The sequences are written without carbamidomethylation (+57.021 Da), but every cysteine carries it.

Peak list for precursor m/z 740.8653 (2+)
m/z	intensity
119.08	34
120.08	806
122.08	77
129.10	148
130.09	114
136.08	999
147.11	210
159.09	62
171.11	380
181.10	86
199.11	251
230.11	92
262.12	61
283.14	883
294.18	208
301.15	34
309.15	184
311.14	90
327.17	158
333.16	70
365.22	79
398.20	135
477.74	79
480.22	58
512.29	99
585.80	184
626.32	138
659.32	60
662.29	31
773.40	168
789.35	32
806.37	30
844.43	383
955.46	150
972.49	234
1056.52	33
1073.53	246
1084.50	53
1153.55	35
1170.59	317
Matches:
- YFPTQAFNFAFK, high, 99%
Calculated monoisotopic mass: 1479.7187 Da
Precursor mass error: -1.8 ppm
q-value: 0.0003
Neutral mass: 1479.716 Da
Order not shown by the fragments: none
Peaks accounted for: immonium F 120.08, y1-H2O 129.10, y1-NH3 130.09, immonium Y 136.08, y1 147.11, int PT-CO 171.11, int PT-H2O 181.10, int PT 199.11, int TQ 230.11, int FN 262.12, a2 283.14, y2 294.18, int TQA 301.15, int PTQ-H2O 309.15, b2 311.14, int PTQ 327.17, int AFN 333.16, y3 365.22, int PTQA 398.20, int AFNF 480.22, y4 512.29, y10^2+ 585.80, y5 626.32, y11^2+ 659.32, y6 773.40, y7 844.43, y8-NH3 955.46, y8 972.49, y9-NH3 1056.52, y9 1073.53, y10-NH3 1153.55, y10 1170.59

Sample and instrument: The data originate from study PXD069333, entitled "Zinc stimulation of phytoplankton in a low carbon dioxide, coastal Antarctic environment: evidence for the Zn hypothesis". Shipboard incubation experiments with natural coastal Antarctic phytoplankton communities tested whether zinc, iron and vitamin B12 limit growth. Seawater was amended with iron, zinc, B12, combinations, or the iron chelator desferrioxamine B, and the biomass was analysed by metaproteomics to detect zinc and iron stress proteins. Conditions of this sample: organism: marine phytoplankton community (marine metagenome); material: seawater particulate biomass on GFF filter; setting: coastal Antarctic surface ocean, shipboard incubation; treatment: iron + zinc. Enzyme used for proteolysis: trypsin. Measurements were performed with Orbitrap Fusion as the instrument.